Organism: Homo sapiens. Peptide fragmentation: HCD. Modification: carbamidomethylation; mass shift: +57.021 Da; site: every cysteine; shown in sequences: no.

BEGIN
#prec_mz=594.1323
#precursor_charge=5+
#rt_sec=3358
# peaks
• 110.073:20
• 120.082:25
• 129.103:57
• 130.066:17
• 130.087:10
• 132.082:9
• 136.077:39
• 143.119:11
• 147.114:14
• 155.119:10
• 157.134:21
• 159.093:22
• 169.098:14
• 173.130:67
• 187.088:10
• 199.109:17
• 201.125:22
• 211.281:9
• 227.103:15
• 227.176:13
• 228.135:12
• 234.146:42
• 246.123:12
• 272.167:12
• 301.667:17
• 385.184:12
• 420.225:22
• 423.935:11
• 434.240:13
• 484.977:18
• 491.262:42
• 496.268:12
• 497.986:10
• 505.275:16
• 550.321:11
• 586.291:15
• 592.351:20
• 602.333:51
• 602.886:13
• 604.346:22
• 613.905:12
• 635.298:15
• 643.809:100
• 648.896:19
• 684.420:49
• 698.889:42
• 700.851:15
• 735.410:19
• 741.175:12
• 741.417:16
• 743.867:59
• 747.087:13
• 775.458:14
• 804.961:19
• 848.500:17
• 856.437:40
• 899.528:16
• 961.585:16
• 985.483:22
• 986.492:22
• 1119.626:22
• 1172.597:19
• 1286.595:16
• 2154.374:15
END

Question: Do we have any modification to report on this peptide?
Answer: Nope.

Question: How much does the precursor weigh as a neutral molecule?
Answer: Neutral mass = 5 × (m/z − 1.00728) = 2965.625 Da.

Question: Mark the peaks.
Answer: 110.07 = Imm-H | 120.08 = Imm-F | 129.10 = y(1)-H2O | 130.09 = y(1)-NH3 | 147.11 = y(1) | 159.09 = Imm-W | 173.13 = internal LS-CO | 199.11 = a(2) | 201.13 = internal LS | 227.10 = b(2) | 227.18 = internal LI | 234.15 = y(2) | 420.23 = y(3) | 491.26 = y(4) | 586.29 = y(10)++ | 592.35 = b(10)++ | 604.35 = y(5) | 635.30 = y(11)-NH3++ | 643.81 = y(11)++ | 648.90 = b(11)++ | 684.42 = b(12)++ | 741.42 = y(6) | 743.87 = y(13)++ | 775.46 = b(14)-H2O++ | 856.44 = y(7) | 985.48 = y(8) | 986.49 = y(8) isotope | 1119.63 = y(20)++ | 1286.60 = y(11)

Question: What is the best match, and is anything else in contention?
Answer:
1. PEFAKRNVKLIALSIDSVEDHLAWSK | 0.99